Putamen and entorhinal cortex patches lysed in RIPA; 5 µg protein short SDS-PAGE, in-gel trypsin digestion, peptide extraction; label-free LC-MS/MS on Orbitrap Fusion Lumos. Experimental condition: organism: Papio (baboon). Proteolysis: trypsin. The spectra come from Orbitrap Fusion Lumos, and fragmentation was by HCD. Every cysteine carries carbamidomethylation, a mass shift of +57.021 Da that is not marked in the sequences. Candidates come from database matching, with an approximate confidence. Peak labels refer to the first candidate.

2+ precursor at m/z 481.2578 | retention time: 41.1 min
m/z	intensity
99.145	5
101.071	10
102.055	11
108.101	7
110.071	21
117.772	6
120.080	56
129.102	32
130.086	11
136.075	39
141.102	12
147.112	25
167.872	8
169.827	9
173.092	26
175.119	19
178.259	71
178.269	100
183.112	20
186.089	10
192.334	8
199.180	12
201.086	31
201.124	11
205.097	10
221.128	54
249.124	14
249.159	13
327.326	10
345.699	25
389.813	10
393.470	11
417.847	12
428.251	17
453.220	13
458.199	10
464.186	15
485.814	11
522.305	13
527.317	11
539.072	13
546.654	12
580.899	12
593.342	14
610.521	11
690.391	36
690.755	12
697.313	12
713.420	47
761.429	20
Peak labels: 102.055: imm E | 120.080: imm F | 173.092: a2 | 175.119: y1 | 201.086: b2 | 345.699: y6^2+ | 522.305: y4 | 593.342: y5 | 690.391: y6 | 761.429: y7
Putative peptide: AEAPALFSR - 0.99
Modified residues: none
Molecular formula: C43H68N12O13
Precursor mass error: -1.9 ppm
Explained intensity: 25%
Bond coverage: 5 of 8
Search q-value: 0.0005
Protein match: Protein tyrosine phosphatase receptor type N (PTPRN, A0A096MX75)
Order not shown by the fragments: A1-E2, L6-S8